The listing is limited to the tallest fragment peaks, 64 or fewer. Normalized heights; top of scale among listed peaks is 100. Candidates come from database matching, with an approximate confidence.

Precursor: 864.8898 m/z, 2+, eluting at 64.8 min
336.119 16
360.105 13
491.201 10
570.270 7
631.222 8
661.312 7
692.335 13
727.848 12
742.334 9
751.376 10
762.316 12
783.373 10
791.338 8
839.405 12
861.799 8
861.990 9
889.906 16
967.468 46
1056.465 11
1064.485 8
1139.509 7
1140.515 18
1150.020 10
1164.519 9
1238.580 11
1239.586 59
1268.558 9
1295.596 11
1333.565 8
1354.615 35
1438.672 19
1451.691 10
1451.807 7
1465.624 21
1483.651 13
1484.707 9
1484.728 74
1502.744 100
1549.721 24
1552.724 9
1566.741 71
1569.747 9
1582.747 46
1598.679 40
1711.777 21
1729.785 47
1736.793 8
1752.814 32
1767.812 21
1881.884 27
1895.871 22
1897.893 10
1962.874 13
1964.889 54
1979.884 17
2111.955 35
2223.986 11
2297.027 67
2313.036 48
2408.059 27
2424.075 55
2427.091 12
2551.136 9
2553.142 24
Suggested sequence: GYDVTRFQGDVDEDL (90%)
Formula: C74H109N19O29
Precursor mass error: +0.7 ppm
Bonds covered: 6 of 14
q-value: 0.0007
Protein match: E3 ubiquitin-protein ligase NRDP1 (RNF41, Q9H4P4)
Precursor neutral mass: 1727.765 Da
Interpreted peaks:
* 967.468 = b8
* 1465.624 = b13-NH3
* 336.119 = b3
* 692.335 = b6
* 839.405 = b7
* 762.316 = y7
* 1238.580 = b11
* 491.201 = y4
* 1139.509 = b10

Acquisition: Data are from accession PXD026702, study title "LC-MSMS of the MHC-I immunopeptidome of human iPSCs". The sample was obtained from Homo sapiens. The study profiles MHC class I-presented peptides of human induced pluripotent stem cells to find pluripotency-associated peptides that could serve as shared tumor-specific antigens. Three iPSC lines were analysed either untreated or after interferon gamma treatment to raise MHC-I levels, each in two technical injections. The sample: strain: Fibro-iPSC; material: cells; treatment: untreated; extract: MHC class I immunoprecipitation (W6/32). A protease was not used on the sample before the peptides were measured. Instrument = Q Exactive HF.